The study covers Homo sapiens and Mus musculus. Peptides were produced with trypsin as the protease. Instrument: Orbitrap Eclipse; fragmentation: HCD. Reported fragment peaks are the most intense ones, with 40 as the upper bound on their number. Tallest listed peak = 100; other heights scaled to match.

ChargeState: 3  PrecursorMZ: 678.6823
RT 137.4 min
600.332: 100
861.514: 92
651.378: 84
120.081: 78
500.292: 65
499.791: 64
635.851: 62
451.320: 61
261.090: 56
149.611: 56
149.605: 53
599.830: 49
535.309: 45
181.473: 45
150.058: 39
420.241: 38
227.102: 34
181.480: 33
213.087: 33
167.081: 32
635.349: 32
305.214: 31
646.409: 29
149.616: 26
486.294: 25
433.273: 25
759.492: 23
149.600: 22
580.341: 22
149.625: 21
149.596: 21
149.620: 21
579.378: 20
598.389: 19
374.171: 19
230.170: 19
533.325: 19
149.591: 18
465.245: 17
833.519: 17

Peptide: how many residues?
15 residues in total.

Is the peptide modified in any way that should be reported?
Yes, it carries a TMTpro tag on the N-terminus.

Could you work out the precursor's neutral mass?
2033.025 Da, i.e. (m/z − 1.00728) × 3.

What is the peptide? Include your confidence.
(+304.21)-QFAPIHAEAPEFIEM 0.99

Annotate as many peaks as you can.
ion	m/z
y1 +M	150.058
b1 +(+304.21)-Q	433.273
b2 +F	580.341
b3 +A	651.378
b5 +PI	861.514
b6++ +H	499.791
b7++ +A	535.309
b8++ +E	599.830
b9++ +A	635.349
y2-H2O	261.090
y3-H2O	374.171
a5	833.519
imm. F	120.081
tag ion	305.214
b6++ isotope	500.292